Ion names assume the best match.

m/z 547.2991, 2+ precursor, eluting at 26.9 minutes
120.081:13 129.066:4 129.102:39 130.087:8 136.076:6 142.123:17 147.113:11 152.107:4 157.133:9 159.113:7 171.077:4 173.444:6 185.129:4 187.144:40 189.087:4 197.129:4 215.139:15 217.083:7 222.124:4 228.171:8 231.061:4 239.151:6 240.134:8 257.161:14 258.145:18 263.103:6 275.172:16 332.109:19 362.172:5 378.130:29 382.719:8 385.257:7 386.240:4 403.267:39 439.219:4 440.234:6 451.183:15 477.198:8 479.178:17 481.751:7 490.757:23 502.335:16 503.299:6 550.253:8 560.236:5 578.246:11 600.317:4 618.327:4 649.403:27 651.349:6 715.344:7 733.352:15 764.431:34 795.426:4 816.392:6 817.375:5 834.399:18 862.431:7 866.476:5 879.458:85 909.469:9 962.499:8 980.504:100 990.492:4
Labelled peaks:
120.081,imm. F
129.102,y(1)-H2O+
130.087,y(1)-NH3+
147.113,y(1)+
187.144,a(2)+
189.087,TD-CO internal
197.129,b(2)-H2O+
215.139,b(2)+
217.083,TD internal
228.171,VK internal
231.061,DD internal
257.161,y(2)-H2O+
258.145,y(2)-NH3+
263.103,DF internal
275.172,y(2)+
332.109,TDD internal
362.172,DFV internal
378.130,DDF internal
382.719,y(6)++
385.257,y(3)-H2O+
386.240,y(3)-NH3+
403.267,y(3)+
440.234,y(7)++
477.198,DDFV internal
479.178,TDDF internal
481.751,y(8)-H2O++
490.757,y(8)++
502.335,y(4)+
503.299,FVKQ internal
649.403,y(5)+
764.431,y(6)+
862.431,y(7)-NH3+
879.458,y(7)+
962.499,y(8)-H2O+
980.504,y(8)+
Best candidate: ITDDFVKQK
Probability: 99%
PTMs: none
Mass error: +1.9 ppm
Intensity explained: 76%
Bond coverage: 8 of 8
Residues the ladder does not order: none

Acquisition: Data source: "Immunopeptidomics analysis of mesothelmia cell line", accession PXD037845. Sample source (organism): Homo sapiens. No digest: the peptides were measured without adding a protease. The mass spectrometer used for acquisition was Orbitrap Fusion.